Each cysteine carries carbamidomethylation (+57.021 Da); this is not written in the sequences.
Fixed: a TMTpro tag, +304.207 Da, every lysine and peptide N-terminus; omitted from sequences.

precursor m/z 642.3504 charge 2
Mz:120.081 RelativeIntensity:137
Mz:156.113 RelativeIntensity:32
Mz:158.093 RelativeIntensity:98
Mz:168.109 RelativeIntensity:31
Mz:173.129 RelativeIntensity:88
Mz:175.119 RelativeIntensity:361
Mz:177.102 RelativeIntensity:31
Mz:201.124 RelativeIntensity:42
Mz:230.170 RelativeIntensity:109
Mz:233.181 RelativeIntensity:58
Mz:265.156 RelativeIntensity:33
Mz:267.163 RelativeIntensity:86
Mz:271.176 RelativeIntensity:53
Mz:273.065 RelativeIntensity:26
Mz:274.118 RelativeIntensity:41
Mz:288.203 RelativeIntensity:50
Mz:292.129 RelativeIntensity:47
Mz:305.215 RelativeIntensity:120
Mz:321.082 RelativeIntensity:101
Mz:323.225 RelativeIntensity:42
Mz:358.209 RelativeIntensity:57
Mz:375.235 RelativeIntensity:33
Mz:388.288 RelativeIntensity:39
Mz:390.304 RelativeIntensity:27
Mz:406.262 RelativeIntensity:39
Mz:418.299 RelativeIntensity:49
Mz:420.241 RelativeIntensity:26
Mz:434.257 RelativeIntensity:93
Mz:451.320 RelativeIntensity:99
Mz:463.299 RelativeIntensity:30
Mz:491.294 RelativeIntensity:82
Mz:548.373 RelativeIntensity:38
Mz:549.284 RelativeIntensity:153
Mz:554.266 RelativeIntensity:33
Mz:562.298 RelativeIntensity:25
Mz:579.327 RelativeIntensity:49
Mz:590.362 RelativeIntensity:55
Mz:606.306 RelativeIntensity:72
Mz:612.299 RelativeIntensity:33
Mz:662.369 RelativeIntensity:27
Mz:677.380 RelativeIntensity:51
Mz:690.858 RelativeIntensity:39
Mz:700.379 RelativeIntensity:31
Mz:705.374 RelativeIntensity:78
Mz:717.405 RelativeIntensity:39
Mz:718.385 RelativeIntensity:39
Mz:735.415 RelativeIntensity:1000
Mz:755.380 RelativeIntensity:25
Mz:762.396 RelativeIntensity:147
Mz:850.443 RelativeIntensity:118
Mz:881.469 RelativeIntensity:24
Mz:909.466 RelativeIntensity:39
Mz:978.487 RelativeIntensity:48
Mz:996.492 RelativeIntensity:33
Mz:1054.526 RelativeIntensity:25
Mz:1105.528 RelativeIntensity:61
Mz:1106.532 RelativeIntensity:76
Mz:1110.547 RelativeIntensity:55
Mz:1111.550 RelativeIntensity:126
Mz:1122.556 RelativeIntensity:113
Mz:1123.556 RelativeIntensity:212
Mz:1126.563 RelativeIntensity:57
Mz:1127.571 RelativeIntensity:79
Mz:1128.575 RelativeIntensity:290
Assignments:
  175.12 y1 +R
  288.20 y2 +I
  375.24 y3 +S
  579.33 y5 +GF
  735.42 y7 +GV
  850.44 y8 +D
  434.26 b1 +E
  549.28 b2 +D
  606.31 b3 +G
  705.37 b4 +V
  762.40 b5 +G
  909.47 b6 +F
  996.49 b7 +S
  158.09 y1-NH3
  271.18 y2-NH3
  358.21 y3-NH3
  562.30 y5-NH3
  717.41 y7-H2O
  718.39 y7-NH3
  978.49 b7-H2O
  406.26 a1
  677.38 a4
  881.47 a6
  173.13 int. SI-CO
  201.12 int. SI
  274.12 int. GFS-H2O
  292.13 int. GFS
  120.08 imm F
  305.22 tag ion
Top candidate: EDGVGFSIR
Confidence: 99%
Molecular formula: C50[13C]7H91N13[15N]2O18
Theoretical neutral mass: 1282.6842 Da
Mass error: +1.6 ppm
Source protein: Kinesin-like protein KIF21B (Kif21b, F1M5N7)
Location: 1172-1180
Taxon: Rattus norvegicus
Precursor neutral mass: 1282.686 Da
Order taken from the database: none

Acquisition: Taxonomy: Rattus norvegicus. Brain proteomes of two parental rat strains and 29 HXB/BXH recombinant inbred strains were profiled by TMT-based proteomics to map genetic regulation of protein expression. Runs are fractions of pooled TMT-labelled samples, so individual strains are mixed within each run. The sample: material: whole brain. Proteins were proteolysed with trypsin. Spectra were acquired by HCD fragmentation; the instrument was Orbitrap Fusion.